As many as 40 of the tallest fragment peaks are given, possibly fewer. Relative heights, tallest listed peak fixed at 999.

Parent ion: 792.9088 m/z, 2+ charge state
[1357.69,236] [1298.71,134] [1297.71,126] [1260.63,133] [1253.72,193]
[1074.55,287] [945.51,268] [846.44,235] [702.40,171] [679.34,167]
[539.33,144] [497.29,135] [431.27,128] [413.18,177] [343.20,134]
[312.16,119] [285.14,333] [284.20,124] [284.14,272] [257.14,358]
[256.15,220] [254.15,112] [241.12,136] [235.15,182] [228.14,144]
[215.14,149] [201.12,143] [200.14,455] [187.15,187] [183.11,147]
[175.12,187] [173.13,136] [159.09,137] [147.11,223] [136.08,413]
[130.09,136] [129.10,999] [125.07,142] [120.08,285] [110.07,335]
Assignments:
175.12 → y1 +R
846.44 → y7
945.51 → y8 +V
1074.55 → y9 +E
1260.63 → y10 +W
1357.69 → y11 +P
679.34 → y11^2
228.14 → b2 +NL
200.14 → a2
413.18 → internal-PWE
159.09 → immonium W
First choice: NLPWEVEESNVIR
Estimated confidence: confident, 99%
Elemental formula: C70H109N19O23
Monoisotopic mass: 1583.7944 Da
Error: +5.5 ppm
Source protein: Tif3p (TIF3, A0A1D8PPQ1)
Organism: Candida albicans

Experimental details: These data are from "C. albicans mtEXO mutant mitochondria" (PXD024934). The sample was obtained from Candida albicans. The study examines how loss of the main mitochondrial RNA-degrading complex (mtEXO) changes the mitochondrial proteome of Candida albicans. Proteins from mitochondria isolated from mutant and control strains were compared by LC-MS/MS. Protease used: trypsin. The spectra come from LTQ Orbitrap Elite, and fragmentation was by HCD.